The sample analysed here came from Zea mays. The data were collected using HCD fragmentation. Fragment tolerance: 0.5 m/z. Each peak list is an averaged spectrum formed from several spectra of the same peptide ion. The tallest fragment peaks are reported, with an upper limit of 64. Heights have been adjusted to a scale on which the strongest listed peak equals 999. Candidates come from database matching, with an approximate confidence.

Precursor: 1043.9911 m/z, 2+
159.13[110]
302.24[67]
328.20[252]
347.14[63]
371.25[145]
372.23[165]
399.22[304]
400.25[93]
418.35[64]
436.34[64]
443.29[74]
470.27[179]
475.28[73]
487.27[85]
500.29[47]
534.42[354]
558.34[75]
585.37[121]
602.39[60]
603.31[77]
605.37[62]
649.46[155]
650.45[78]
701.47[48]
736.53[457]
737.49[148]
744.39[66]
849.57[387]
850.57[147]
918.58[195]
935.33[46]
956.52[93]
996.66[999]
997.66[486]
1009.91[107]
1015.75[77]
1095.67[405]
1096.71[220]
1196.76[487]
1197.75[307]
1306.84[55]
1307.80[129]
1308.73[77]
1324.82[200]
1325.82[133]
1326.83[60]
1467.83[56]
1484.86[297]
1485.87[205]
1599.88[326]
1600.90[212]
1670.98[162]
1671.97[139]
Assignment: ETDAADC[+57.0215]QTVFLSDVFLR - secure
Molecular formula: C90H139N23O32S; Explained intensity: 81%; Cleavages seen: 11 of 17; Stretches of unproven order: E1-A4, V15-R18
What each peak is: b3-H2O at 328.20, b4-H2O at 399.22, b4-H2O iso1 at 400.25, y3-NH3 at 418.35, b5-H2O at 470.27, y4 at 534.42, b6-H2O at 585.37, b6 at 603.31, y5 at 649.46, y5 iso1 at 650.45, y6 at 736.53, y6 iso1 at 737.49, y7 at 849.57, y7 iso1 at 850.57, y8 at 996.66, y8 iso1 at 997.66, y9 at 1095.67, y9 iso1 at 1096.71, y10 at 1196.76, y10 iso1 at 1197.75, y11-H2O at 1306.84, y11-NH3 at 1307.80, y11-NH3 iso1 at 1308.73, y11 at 1324.82, y11 iso1 at 1325.82, y12-NH3 at 1467.83, y12 at 1484.86, y12 iso1 at 1485.87, y13 at 1599.88, y13 iso1 at 1600.90, y14 at 1670.98, y14 iso1 at 1671.97